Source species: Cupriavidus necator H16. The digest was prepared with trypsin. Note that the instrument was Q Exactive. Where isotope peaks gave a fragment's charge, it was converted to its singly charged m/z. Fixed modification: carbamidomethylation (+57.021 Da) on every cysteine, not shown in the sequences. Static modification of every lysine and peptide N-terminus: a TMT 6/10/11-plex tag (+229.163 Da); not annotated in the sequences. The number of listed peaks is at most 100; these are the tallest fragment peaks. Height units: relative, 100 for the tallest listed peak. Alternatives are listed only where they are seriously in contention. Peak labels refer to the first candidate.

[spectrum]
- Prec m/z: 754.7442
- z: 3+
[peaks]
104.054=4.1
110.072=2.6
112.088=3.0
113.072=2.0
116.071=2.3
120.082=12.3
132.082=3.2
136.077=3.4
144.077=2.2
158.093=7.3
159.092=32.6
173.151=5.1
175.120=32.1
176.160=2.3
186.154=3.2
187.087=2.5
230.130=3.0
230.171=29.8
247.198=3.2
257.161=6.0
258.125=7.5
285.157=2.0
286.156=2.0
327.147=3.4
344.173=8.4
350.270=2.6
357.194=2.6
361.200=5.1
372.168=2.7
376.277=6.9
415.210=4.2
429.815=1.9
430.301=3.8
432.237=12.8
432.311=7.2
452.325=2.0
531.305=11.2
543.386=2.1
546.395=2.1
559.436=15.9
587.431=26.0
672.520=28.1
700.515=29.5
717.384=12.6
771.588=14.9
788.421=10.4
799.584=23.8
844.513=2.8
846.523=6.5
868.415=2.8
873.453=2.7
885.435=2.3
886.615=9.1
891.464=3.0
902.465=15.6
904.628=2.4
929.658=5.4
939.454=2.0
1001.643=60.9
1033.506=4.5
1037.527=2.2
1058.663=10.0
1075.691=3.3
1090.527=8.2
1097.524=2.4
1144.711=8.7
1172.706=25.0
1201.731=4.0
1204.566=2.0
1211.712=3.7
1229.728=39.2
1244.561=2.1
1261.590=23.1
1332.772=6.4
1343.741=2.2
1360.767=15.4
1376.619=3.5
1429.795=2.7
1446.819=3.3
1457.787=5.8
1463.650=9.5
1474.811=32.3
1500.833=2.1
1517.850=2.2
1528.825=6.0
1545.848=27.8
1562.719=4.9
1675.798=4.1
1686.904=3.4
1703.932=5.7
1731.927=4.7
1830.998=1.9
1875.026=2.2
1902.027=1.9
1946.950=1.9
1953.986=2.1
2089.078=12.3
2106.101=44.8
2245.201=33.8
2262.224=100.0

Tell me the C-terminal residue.
Arginine, written R.

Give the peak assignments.
175.120 is y1 +R; 361.200 is y2 +W; 432.237 is y3 +A; 531.305 is y4 +V; 717.384 is y5 +W; 788.421 is y6 +A; 902.465 is y7 +N; 1033.506 is y8 +M; 1090.527 is y9 +G; 1204.566 is y10 +N; 1261.590 is y11 +G; 1376.619 is y12 +D; 1463.650 is y13 +S; 1562.719 is y14 +V; 1675.798 is y15 +I; 587.431 is b1 +K; 700.515 is b2 +I; 799.584 is b3 +V; 886.615 is b4 +S; 1001.643 is b5 +D; 1058.663 is b6 +G; 1172.706 is b7 +N; 1229.728 is b8 +G; 1360.767 is b9 +M; 1474.811 is b10 +N; 1545.848 is b11 +A; 1731.927 is b12 +W; 1830.998 is b13 +V; 1902.027 is b14 +A; 158.093 is y1-NH3; 344.173 is y2-NH3; 415.210 is y3-NH3; 885.435 is y7-NH3; 1244.561 is y11-NH3; 1211.712 is b8-H2O; 1343.741 is b9-NH3; 1457.787 is b10-NH3; 1528.825 is b11-NH3; 559.436 is a1; 672.520 is a2; 771.588 is a3; 1144.711 is a7; 1201.731 is a8; 1332.772 is a9; 1446.819 is a10; 1517.850 is a11; 1703.932 is a12; 2262.224 is parent; 230.130 is internal-AW-CO; 258.125 is internal-AW; 286.156 is internal-WV; 357.194 is internal-AWV; 372.168 is internal-NAW; 104.054 is immonium M; 112.088 is immonium R-NH3; 159.092 is immonium W; 230.171 is cleaved tag

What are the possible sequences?
1) KIVSDGNGMNAWVAWR	very high, 99%

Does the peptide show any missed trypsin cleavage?
After K1; 1 in total.

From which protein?
Lysozyme C (LYZ, P00698, Gallus gallus), residues 115 to 130.